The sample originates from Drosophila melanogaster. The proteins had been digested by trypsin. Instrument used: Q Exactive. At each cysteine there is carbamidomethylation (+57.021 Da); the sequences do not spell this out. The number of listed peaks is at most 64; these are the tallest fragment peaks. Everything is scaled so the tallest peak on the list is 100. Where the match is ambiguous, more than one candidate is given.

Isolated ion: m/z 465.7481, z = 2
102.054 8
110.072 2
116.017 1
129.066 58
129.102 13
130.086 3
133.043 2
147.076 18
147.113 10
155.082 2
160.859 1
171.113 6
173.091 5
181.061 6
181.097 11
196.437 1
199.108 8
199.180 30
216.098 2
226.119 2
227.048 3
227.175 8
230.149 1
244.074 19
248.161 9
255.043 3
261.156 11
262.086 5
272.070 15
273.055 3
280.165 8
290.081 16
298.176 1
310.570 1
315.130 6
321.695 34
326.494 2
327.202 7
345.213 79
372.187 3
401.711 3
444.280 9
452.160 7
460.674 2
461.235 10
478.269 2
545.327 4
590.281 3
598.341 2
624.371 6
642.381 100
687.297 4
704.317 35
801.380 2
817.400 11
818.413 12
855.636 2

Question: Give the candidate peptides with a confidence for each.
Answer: ILNEAENK
Assignment confidence: very high
Also possible: none close

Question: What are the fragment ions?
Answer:
- imm E, 102.054
- y1-H2O, 129.102
- y1-NH3, 130.086
- y1, 147.113
- a2, 199.180
- b2, 227.175
- y2, 261.156
- NEA internal, 315.130
- y3-H2O, 372.187
- y4, 461.235
- y5, 590.281
- y6-NH3, 687.297
- y6, 704.317
- y7, 817.400
Probably co-isolated: ECPTVPTK [z=2] - y2 248.161, b2 290.081, y3 345.213, y4 444.280, y5 545.327, y6 642.381